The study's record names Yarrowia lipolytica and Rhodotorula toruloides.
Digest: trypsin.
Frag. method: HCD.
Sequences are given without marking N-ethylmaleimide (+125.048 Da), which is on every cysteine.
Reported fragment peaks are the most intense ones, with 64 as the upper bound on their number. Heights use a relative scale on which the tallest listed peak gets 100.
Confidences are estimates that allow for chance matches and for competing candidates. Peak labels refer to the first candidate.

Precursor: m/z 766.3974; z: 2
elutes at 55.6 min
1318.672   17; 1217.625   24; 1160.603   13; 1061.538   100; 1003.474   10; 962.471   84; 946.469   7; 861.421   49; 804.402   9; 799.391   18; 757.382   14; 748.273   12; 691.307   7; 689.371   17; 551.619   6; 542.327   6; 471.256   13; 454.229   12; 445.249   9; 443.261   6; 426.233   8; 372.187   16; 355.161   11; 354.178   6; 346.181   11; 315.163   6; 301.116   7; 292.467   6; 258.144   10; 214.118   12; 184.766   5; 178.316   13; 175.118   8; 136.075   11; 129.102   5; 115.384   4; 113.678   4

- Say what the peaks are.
  175.118 y1+ | 214.118 b2+ | 258.144 internal TGV | 315.163 b3+ | 346.181 y3+ | 354.178 b4-H2O+ | 355.161 b4-NH3+ | 372.187 b4+ | 443.261 a5+ | 445.249 y4+ | 454.229 b5-NH3+ | 471.256 b5+ | 689.371 y6+ | 757.382 prec-H2O++ | 804.402 y7+ | 861.421 y8+ | 962.471 y9+ | 1061.538 y10+ | 1160.603 y11+ | 1217.625 y12+ | 1318.672 y13+

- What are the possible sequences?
  1. VNTGVVTGDMLVNGR (almost certain)

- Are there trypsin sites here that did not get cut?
  No.